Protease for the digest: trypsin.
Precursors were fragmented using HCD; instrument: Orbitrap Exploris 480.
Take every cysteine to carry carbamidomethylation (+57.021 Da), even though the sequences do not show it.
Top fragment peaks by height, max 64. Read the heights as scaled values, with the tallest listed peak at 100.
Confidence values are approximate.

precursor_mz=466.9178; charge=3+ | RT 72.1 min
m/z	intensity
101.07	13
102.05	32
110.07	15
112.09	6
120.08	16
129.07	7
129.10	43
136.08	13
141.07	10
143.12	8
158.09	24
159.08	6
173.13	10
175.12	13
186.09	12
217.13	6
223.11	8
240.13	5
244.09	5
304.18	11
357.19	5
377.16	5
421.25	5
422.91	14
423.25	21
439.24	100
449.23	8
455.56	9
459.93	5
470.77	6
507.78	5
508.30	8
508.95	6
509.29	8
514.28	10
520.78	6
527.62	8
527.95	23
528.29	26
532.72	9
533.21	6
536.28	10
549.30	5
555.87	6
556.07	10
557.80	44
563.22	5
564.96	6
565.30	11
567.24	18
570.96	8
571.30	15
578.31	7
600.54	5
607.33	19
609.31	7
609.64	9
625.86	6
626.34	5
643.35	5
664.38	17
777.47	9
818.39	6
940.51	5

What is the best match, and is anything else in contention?
NAVSSYIKDVFR
Confidence in the match: 0.99

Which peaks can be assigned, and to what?
y9++ 557.80
a2+ 158.09
y10++ 607.33
y5+ 664.38
imm F 120.08
imm Y 136.08
y1+ 175.12
b2+ 186.09
y2-H2O+ 304.18
y8++ 514.28
y4+ 536.28
y6+ 777.47
y7++ 470.77
imm R-NH3 112.09
y3+ 421.25
y7+ 940.51

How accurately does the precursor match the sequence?
Against the calculated m/z of 466.9174, the error is +0.9 ppm.

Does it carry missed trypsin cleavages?
Total missed: 1 (after K8).